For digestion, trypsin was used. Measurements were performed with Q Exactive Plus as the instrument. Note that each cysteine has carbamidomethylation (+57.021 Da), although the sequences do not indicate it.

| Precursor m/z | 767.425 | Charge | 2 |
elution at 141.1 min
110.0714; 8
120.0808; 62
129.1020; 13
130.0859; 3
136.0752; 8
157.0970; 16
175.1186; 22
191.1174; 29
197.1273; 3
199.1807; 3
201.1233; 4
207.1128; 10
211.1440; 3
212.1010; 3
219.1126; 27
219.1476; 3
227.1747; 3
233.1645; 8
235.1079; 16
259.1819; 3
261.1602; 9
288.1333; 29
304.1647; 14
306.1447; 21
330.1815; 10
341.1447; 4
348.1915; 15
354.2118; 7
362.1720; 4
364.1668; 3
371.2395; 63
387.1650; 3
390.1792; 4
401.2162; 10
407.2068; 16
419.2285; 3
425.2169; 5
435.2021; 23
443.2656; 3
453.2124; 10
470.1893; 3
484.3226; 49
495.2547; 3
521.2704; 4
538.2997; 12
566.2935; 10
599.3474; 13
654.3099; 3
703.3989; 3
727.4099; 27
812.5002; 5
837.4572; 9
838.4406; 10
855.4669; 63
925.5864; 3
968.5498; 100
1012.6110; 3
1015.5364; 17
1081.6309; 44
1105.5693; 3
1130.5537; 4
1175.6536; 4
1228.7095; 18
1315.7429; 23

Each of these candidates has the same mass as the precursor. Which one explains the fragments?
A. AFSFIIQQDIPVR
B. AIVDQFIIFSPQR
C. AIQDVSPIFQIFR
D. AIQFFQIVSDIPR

A: AFSFIIQQDIPVR.

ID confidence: 0.99
Marked peaks: 120.0808 -> imm F, 175.1186 -> y1, 191.1174 -> a2, 197.1273 -> int(PV), 199.1807 -> int(II-CO), 207.1128 -> int(FS-CO), 211.1440 -> int(IP), 219.1126 -> b2, 227.1747 -> int(II), 233.1645 -> int(FI-CO), 235.1079 -> int(FS), 261.1602 -> int(FI), 288.1333 -> b3-H2O, 306.1447 -> b3, 330.1815 -> int(SFI-H2O), 348.1915 -> int(SFI), 354.2118 -> y3-NH3, 371.2395 -> y3, 419.2285 -> y7-H2O^2+, 425.2169 -> a4, 435.2021 -> b4-H2O, 453.2124 -> b4, 484.3226 -> y4, 538.2997 -> a5, 566.2935 -> b5, 599.3474 -> y5, 727.4099 -> y6, 837.4572 -> y7-H2O, 838.4406 -> y7-NH3, 855.4669 -> y7, 968.5498 -> y8, 1081.6309 -> y9, 1228.7095 -> y10, 1315.7429 -> y11